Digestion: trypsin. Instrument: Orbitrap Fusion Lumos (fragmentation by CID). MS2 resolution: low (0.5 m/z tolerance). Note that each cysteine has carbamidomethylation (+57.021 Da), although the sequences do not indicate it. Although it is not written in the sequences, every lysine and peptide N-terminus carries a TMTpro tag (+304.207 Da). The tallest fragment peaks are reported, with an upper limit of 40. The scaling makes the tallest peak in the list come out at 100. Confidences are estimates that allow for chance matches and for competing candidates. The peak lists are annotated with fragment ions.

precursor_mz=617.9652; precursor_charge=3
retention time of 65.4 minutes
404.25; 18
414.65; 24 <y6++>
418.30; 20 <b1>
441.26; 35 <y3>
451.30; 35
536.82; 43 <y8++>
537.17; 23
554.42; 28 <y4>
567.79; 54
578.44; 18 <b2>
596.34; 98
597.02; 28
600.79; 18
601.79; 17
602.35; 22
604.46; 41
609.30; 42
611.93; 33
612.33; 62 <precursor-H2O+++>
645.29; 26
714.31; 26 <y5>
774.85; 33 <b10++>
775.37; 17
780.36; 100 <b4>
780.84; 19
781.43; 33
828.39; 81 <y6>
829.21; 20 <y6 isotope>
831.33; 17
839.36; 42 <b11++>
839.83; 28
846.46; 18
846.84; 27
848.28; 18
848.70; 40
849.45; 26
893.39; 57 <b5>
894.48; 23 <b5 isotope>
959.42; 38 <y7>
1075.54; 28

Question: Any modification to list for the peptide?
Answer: No.

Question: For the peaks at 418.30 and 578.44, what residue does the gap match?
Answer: The separation is 160.14, consistent with cysteine (C) with carbamidomethylation at residue mass 160.03.

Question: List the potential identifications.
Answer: LCSDLMNCLHER
Confidence in the match: 0.99

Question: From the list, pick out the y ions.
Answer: y3, y4, y5, y6, y7 and y8.

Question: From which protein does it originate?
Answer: Protein kinase C and casein kinase substrate in neurons protein 2 (PACSIN2, Q9UNF0), residues 37 to 48.

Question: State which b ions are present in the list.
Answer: b1, b2, b4, b5, b10 and b11.

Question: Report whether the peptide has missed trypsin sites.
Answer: The peptide contains none.